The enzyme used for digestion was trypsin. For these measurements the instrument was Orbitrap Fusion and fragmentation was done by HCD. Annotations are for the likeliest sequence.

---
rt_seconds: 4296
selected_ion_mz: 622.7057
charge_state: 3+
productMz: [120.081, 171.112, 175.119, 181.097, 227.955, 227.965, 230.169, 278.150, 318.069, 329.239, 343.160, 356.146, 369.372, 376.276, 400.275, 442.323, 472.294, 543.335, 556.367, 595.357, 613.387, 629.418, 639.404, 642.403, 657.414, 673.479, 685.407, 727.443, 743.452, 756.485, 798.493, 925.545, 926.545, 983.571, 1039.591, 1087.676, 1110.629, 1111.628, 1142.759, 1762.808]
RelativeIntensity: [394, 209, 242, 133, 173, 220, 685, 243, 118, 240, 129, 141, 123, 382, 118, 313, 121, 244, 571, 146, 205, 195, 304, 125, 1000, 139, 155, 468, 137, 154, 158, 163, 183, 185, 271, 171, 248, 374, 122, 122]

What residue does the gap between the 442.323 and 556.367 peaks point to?
With a residue mass of 114.043, asparagine (N) matches the gap of 114.044.

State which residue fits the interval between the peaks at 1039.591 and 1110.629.
That is a gap of 71.038, so it matches alanine (A) (residue mass 71.037).

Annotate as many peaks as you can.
{"y1+": 175.119, "y6+": 727.443, "y8+": 925.545, "y10+": 1039.591, "y11+": 1110.629, "b1+": 329.239, "b2+": 442.323, "b3+": 556.367, "b4+": 657.414, "b5+": 756.485, "b4-H2O+": 639.404, "a4+": 629.418, "int VA": 171.112, "cleaved tag": 230.169, "y8+ M+1": 926.545}

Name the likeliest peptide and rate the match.
(+229.16)-VLNTVAGGPTPTQLLR (99%)

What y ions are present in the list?
y1, y6, y8, y10 and y11.